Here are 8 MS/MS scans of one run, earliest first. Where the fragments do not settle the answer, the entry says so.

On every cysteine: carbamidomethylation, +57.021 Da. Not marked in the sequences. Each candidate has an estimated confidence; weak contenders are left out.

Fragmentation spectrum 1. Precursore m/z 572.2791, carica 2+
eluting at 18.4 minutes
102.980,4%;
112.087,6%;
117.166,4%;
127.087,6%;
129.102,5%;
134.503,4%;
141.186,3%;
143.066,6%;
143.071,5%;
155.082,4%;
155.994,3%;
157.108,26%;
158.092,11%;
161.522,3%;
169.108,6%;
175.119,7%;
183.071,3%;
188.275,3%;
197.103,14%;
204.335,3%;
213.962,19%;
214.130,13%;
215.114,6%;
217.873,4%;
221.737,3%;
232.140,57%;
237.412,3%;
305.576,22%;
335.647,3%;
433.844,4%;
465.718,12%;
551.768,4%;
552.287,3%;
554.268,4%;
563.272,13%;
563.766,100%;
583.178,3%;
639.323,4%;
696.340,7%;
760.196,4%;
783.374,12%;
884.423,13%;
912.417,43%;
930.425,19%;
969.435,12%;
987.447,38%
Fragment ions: 112.087 = imm R-NH3, 127.087 = int GP-CO, 155.082 = int GP, 157.108 = y(1)-H2O, 158.092 = y(1)-NH3, 175.119 = y(1), 197.103 = b(2)-NH3, 214.130 = b(2), 215.114 = y(2)-NH3, 232.140 = y(2), 465.718 = y(10) 2+, 552.287 = b(6), 563.272 = precursor-H2O 2+, 563.766 = precursor-NH3 2+, 639.323 = b(7), 696.340 = b(8), 783.374 = b(9), 884.423 = a(10), 912.417 = b(10), 930.425 = y(10), 969.435 = b(11), 987.447 = y(11)
Best match: RGPP[Oxidation]GASGSEGR (prob. 0.70)

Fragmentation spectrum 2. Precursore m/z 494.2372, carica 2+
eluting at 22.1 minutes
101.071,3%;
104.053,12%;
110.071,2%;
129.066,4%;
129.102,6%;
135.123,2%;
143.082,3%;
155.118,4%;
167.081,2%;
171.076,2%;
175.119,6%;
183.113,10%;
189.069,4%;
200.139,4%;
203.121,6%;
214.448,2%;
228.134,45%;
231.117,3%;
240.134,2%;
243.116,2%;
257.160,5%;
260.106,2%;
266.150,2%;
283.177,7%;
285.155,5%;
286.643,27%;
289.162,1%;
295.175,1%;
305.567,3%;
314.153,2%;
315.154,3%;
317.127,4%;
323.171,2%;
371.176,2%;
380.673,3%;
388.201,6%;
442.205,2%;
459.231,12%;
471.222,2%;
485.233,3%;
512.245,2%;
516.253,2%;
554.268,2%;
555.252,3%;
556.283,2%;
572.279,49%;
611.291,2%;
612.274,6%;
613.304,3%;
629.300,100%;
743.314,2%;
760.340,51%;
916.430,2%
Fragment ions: 101.071 = a(2), 104.053 = imm M, 129.066 = b(2), 143.082 = int GP[Oxidation]-CO, 171.076 = int GP[Oxidation], 175.119 = y(1), 189.069 = int MG, 200.139 = a(3), 203.121 = int VM-CO, 228.134 = b(3), 231.117 = int VM, 286.643 = y(5) 2+, 289.162 = y(2), 315.154 = y(6) 2+, 380.673 = y(7) 2+, 442.205 = y(4)-NH3, 459.231 = y(4), 485.233 = precursor-H2O 2+, 555.252 = y(5)-NH3, 572.279 = y(5), 612.274 = y(6)-NH3, 629.300 = y(6), 743.314 = y(7)-NH3, 760.340 = y(7), 916.430 = y(9)
Best match: AGVMGP[Oxidation]P[Oxidation]GNR (prob. 0.75)

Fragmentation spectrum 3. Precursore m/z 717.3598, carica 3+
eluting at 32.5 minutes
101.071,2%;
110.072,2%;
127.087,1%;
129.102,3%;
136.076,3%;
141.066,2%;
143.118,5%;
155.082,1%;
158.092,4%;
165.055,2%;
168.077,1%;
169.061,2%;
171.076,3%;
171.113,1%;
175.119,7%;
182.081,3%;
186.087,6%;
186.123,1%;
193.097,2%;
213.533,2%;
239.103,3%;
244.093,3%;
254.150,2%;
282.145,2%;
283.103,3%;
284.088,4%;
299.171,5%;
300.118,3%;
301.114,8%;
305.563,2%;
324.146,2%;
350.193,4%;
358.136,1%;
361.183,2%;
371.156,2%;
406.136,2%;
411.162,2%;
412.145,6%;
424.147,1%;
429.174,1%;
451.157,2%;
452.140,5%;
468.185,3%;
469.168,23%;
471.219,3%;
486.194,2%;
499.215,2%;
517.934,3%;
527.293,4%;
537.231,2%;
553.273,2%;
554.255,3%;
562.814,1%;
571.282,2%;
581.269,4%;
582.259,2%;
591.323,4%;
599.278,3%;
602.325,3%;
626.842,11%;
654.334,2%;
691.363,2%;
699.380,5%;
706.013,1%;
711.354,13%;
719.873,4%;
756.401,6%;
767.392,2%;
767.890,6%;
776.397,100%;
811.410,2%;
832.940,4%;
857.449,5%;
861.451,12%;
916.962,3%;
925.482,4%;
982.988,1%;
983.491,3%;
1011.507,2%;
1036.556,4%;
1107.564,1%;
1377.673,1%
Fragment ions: 101.071 = a(1), 127.087 = int GP-CO, 143.118 = int GI-CO, 155.082 = int GP, 158.092 = a(2), 168.077 = b(2)-H2O, 169.061 = b(2)-NH3, 171.076 = int P[Oxidation]G, 171.113 = int GI, 175.119 = y(1), 186.087 = b(2), 244.093 = int DQ, 254.150 = int VGP, 283.103 = b(3)-H2O, 284.088 = b(3)-NH3, 299.171 = int QGI, 300.118 = int P[Oxidation]GE, 301.114 = b(3), 358.136 = int GDQG, 361.183 = y(3), 371.156 = int P[Oxidation]GEA, 411.162 = b(4)-H2O, 412.145 = b(4)-NH3, 429.174 = b(4), 468.185 = b(5)-H2O, 469.168 = b(5)-NH3, 486.194 = b(5), 499.215 = int P[Oxidation]GEAGA, 527.293 = y(10) 2+, 562.814 = y(11) 2+, 571.282 = a(6), 581.269 = b(6)-H2O, 591.323 = y(12) 2+, 599.278 = b(6), 626.842 = y(13) 2+, 654.334 = y(6)-NH3, 691.363 = y(14) 2+, 711.354 = precursor-H2O 3+, 719.873 = y(15) 2+, 767.392 = y(16)-H2O 2+, 767.890 = y(16)-NH3 2+, 776.397 = y(16) 2+, 832.940 = y(17) 2+, 861.451 = y(18) 2+, 916.962 = y(19)-NH3 2+, 925.482 = y(19) 2+, 982.988 = y(20) 2+, 983.491 = y(20) 2+ 13C, 1011.507 = y(21) 2+, 1036.556 = y(10)-NH3
Best match: QGDQGIP[Oxidation]GEAGAP[Oxidation]GLVGPRGER (prob. 0.75)

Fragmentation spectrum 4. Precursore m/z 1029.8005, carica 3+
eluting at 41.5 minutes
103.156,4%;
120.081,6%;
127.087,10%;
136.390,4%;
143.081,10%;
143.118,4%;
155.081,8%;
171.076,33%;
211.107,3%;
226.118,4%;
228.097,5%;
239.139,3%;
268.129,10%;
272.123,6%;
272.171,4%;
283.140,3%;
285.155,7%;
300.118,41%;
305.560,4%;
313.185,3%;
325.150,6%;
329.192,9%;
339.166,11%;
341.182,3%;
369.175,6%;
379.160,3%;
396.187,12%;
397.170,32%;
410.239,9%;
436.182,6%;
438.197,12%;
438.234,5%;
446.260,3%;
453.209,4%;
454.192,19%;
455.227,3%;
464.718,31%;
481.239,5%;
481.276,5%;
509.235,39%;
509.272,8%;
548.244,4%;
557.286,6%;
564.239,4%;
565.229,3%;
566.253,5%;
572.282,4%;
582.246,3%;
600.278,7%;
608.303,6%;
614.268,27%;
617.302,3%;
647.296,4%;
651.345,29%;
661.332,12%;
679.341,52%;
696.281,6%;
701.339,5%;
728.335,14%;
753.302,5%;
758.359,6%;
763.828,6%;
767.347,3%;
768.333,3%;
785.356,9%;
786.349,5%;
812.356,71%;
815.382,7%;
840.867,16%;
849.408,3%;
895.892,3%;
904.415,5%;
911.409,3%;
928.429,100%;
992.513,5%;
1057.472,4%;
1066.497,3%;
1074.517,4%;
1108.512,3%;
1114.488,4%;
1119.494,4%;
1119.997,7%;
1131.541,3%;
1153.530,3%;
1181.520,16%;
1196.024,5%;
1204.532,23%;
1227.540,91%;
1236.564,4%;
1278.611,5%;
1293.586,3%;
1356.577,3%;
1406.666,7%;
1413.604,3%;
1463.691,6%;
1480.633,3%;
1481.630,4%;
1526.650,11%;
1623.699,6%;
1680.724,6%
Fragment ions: 120.081 = imm F, 143.081 = a(2), 171.076 = b(2), 268.129 = b(3), 272.171 = y(2), 325.150 = b(4), 329.192 = y(3), 438.197 = b(5), 481.239 = a(6), 509.235 = b(6), 548.244 = b(7)-H2O, 557.286 = y(5), 566.253 = b(7), 701.339 = y(7), 728.335 = y(15) 2+, 904.415 = b(11), 1236.564 = b(14)
Best match: GP[Oxidation]PGP[Oxidation]AGAP[Oxidation]GPQGFQGNPGEP[Oxidation]GEP[Oxidation]GVSGPMGPR (prob. 0.15); else GPP[Oxidation]GP[Oxidation]AGAPGP[Oxidation]QGFQGNPGEP[Oxidation]GEP[Oxidation]GVSGPMGPR (prob. 0.15)
The doubt is over which residue is modified.

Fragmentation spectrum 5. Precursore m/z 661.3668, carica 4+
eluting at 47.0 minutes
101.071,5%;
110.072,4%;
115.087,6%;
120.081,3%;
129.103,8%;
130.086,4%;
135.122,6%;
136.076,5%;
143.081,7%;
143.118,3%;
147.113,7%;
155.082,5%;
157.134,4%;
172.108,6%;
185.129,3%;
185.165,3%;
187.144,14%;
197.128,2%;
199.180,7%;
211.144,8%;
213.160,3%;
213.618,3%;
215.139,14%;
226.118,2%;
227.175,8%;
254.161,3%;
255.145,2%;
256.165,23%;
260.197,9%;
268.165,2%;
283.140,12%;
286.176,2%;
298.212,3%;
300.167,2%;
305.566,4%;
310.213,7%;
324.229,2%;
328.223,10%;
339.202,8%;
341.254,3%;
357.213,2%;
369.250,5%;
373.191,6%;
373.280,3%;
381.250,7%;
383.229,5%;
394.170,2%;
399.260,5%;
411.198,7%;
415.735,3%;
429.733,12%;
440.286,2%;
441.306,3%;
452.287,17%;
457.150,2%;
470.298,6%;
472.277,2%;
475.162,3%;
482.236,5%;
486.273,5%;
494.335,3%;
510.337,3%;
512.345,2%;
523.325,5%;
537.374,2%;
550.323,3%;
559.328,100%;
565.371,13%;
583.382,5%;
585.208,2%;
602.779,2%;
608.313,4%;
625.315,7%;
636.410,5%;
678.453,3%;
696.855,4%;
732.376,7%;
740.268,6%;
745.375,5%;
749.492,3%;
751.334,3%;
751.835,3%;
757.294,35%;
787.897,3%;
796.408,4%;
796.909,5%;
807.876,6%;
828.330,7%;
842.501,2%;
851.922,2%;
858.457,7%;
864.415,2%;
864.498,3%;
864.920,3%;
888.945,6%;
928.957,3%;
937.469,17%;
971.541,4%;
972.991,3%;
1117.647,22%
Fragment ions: 101.071 = imm Q, 110.072 = imm H, 115.087 = a(2), 129.103 = y(1)-H2O, 130.086 = y(1)-NH3, 143.081 = b(2), 147.113 = y(1), 155.082 = int PG, 157.134 = int AL-CO, 185.129 = int AL, 187.144 = y(3) 2+, 197.128 = int LT-H2O, 199.180 = int LL-CO, 215.139 = int LT, 226.118 = int PQ, 227.175 = int LL, 254.161 = int PR, 256.165 = b(3), 260.197 = y(2), 283.140 = int PGQ, 298.212 = int ALL, 310.213 = int LLT-H2O, 328.223 = int LLT, 339.202 = int LAPG, 341.254 = a(4), 369.250 = b(4), 373.280 = y(3), 399.260 = int ALLT, 411.198 = int PGQQ, 441.306 = int LLTI, 452.287 = b(5)-H2O, 470.298 = b(5), 475.162 = int QACD, 482.236 = int PGQQA, 510.337 = y(4), 550.323 = y(9)-H2O 2+, 559.328 = y(9) 2+, 565.371 = b(6)-H2O, 583.382 = b(6), 608.313 = int PRPQE, 625.315 = y(16) 3+, 678.453 = b(7)-H2O, 696.855 = y(11) 2+, 732.376 = y(12) 2+, 745.375 = int PRPQEH, 749.492 = b(8)-H2O, 787.897 = y(13)-NH3 2+, 796.408 = y(13) 2+, 796.909 = y(13) 2+ 13C, 851.922 = y(14)-NH3 2+, 864.498 = y(7), 888.945 = y(15) 2+, 928.957 = y(16)-NH3 2+, 937.469 = y(16) 2+, 972.991 = y(17) 2+, 1117.647 = y(9)
Best match: AALLTILAPGQQACDPRPQEHLIK picked at isotope +2 (prob. 0.99)
Bond coverage: 17 of 23 | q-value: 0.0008 | Residues the ladder does not order: G10-Q11, C14-D15, P16-R17, P18-E20

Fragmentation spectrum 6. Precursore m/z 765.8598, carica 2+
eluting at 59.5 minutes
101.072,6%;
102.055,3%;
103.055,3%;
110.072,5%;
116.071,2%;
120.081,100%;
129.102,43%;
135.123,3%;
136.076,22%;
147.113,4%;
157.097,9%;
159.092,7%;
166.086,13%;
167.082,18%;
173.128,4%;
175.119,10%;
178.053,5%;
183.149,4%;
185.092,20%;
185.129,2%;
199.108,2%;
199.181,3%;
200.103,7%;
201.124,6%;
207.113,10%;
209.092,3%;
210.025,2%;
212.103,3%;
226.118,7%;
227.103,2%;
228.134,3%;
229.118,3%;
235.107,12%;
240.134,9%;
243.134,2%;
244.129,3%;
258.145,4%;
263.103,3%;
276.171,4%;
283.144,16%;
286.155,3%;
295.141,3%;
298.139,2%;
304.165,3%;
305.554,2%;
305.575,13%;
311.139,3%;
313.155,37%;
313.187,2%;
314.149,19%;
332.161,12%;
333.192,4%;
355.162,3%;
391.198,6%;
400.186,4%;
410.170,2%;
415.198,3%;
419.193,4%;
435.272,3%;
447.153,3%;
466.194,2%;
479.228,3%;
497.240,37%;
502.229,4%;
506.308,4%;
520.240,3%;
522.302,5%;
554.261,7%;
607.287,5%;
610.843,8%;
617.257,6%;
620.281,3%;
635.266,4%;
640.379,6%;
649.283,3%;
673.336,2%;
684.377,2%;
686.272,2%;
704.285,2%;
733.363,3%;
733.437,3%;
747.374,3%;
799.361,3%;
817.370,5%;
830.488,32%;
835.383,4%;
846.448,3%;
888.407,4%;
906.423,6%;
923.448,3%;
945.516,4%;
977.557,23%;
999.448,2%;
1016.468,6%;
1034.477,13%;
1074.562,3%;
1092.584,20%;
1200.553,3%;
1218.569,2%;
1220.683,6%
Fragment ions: 101.072 = imm Q, 102.055 = a(1), 120.081 = imm F, 166.086 = y(1), 240.134 = b(2)-H2O, 258.145 = b(2), 313.155 = y(2), 313.187 = int LAQ, 314.149 = int PSF-H2O, 332.161 = int PSF, 355.162 = b(3)-H2O, 391.198 = int KDF, 400.186 = y(3), 479.228 = y(4)-H2O, 497.240 = y(4), 502.229 = b(4)-H2O, 520.240 = b(4), 607.287 = y(5)-H2O, 617.257 = b(5)-H2O, 635.266 = b(5), 704.285 = b(6)-H2O, 817.370 = b(7)-H2O, 835.383 = b(7), 888.407 = b(8)-H2O, 906.423 = b(8), 1016.468 = b(9)-H2O, 1034.477 = b(9), 1200.553 = b(11)-H2O, 1218.569 = b(11)
Best match: EKDFDSLAQPSFF (prob. 0.99)
Bond coverage: 9 of 12 | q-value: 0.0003 | Specificity: one end was not made by the enzyme | Residues the ladder does not order: E1-K2, D3-F4, S6-L7

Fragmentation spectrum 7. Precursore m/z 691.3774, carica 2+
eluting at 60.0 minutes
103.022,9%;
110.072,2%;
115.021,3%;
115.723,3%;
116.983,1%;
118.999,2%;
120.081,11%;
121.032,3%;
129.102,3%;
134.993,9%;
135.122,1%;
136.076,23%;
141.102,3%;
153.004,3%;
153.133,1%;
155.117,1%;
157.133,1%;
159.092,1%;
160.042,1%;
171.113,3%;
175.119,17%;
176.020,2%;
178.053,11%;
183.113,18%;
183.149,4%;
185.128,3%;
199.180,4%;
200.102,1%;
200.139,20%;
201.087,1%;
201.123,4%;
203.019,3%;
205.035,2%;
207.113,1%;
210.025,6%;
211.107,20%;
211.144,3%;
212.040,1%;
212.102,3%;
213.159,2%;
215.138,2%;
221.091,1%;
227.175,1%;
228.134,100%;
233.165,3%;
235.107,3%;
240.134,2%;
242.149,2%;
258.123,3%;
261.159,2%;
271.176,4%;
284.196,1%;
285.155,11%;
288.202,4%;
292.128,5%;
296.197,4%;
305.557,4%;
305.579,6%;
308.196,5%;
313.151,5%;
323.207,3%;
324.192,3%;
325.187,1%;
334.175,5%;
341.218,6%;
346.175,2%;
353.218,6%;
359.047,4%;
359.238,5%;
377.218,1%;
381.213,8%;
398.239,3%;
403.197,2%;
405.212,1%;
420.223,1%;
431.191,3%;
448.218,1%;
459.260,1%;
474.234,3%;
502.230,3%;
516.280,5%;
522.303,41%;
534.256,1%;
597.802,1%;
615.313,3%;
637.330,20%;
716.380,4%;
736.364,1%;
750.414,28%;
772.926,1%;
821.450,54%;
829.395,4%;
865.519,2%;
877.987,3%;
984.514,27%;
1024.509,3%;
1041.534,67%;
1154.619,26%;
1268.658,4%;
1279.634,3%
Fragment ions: 136.076 = imm Y, 157.133 = int AL-CO, 171.113 = int LG, 175.119 = y(1), 185.128 = int AL, 200.139 = a(2), 207.113 = int YA-CO, 211.107 = b(2)-NH3, 221.091 = int GY, 228.134 = b(2), 235.107 = int YA, 271.176 = y(2)-NH3, 285.155 = int NLG, 288.202 = y(2), 292.128 = int GYA, 323.207 = b(3)-H2O, 324.192 = b(3)-NH3, 334.175 = int LGY, 341.218 = b(3), 359.238 = y(3), 381.213 = b(4)-NH3, 398.239 = b(4), 405.212 = int LGYA, 448.218 = int NLGY, 522.303 = y(4), 615.313 = b(6)-NH3, 637.330 = y(5), 750.414 = y(6), 821.450 = y(7), 984.514 = y(8), 1024.509 = y(9)-NH3, 1041.534 = y(9), 1154.619 = y(10), 1268.658 = y(11)
Best match: LNLGYALDYALR (prob. 0.99)
Bond coverage: 11 of 11 | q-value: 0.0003 | Specificity: one end was not made by the enzyme | Residues the ladder does not order: none

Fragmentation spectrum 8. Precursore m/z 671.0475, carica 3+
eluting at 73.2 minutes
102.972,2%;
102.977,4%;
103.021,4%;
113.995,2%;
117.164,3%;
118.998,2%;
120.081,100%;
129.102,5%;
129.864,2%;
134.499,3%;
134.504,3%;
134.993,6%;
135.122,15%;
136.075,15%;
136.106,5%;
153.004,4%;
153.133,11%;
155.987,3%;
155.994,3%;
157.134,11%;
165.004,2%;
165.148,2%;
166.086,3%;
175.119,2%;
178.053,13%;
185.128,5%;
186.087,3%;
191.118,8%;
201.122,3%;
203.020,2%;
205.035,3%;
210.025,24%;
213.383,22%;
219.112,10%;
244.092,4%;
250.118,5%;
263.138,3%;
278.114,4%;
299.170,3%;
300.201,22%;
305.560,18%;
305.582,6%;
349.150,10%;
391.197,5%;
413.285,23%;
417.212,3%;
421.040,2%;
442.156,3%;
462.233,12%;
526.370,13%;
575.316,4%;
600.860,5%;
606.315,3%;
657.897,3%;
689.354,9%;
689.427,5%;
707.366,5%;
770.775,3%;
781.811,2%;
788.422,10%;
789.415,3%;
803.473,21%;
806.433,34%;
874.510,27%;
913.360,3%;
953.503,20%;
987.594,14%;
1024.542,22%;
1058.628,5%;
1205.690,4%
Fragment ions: 120.081 = imm F, 135.122 = y(1)-H2O, 136.075 = imm Y, 136.106 = y(1)-NH3, 153.133 = y(1), 157.134 = int AL-CO, 185.128 = int AL, 186.087 = int AN, 191.118 = int FA-CO, 201.122 = int TV, 219.112 = int FA, 244.092 = int DQ, 250.118 = int NY-CO, 278.114 = int NY, 299.170 = int LAN, 300.201 = y(2), 349.150 = int ANY, 391.197 = int NYI, 413.285 = y(3), 462.233 = int LANY, 526.370 = y(4), 606.315 = b(5), 689.354 = b(6)-H2O, 689.427 = y(5), 707.366 = b(6), 788.422 = b(7)-H2O, 789.415 = b(7)-NH3, 803.473 = y(6), 806.433 = b(7), 874.510 = y(7), 953.503 = b(8), 987.594 = y(8), 1024.542 = b(9), 1058.628 = y(9), 1205.690 = y(10)
Best match: K[Label:13C(6)]LDQDTVFALANYILFK[Label:13C(6)] (prob. 0.99)
Bond coverage: 12 of 16 | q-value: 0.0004 | Residues the ladder does not order: K1-D5

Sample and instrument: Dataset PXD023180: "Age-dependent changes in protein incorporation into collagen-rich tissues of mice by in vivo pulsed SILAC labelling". The sample comes from Mus musculus. Bone/cartilage: DTT/IAA, 4 M GuHCl, trypsin; plasma and cryomilled skin: urea/SDS extraction, methanol/chloroform precipitation, trypsin; C18 SPE. Nano-LC (50 cm EASY-Spray, 60 min gradient) on Orbitrap Fusion Lumos or Q Exactive HF. Experimental condition: treatment: pulsed SILAC heavy lysine diet. Digestion was done with trypsin. Frag. method: HCD.